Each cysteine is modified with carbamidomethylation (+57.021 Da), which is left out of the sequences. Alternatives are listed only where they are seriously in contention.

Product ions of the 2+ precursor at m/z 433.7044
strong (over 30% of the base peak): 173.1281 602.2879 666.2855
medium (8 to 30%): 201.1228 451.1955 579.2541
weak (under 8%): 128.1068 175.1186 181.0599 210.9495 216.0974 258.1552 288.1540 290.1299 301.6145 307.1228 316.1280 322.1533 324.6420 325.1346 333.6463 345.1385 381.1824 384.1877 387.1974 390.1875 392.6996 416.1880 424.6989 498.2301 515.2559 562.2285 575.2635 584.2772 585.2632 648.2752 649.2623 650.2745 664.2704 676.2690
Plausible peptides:
1. SLSQEM(+15.99)R: 99%
Monoisotopic mass: 865.3964 Da
Mass error: -2.4 ppm
Matched intensity: 92%
Cleavages seen: 6 of 6
Protein's organism: Homo sapiens
Neutral mass: 865.394 Da
Peak assignments: a(2) = 173.1281 | y(1) = 175.1186 | b(2) = 201.1228 | internal SQ = 216.0974 | y(2)-CH4SO = 258.1552 | b(3) = 288.1540 | y(4)^2 = 290.1299 | y(2) = 322.1533 | y(5)-H2O^2 = 324.6420 | y(5)-NH3^2 = 325.1346 | y(5)^2 = 333.6463 | internal SQE = 345.1385 | y(6)-H2O^2 = 381.1824 | y(3)-CH4SO = 387.1974 | y(6)^2 = 390.1875 | precursor-H2O^2 = 424.6989 | y(3) = 451.1955 | y(4)-CH4SO = 515.2559 | y(4)-NH3 = 562.2285 | y(4) = 579.2541 | y(5)-CH4SO = 602.2879 | y(5)-H2O = 648.2752 | y(5)-NH3 = 649.2623 | y(5) = 666.2855

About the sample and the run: Species of origin: Homo sapiens. Peptides were produced with trypsin as the protease. Method used for fragmentation: HCD.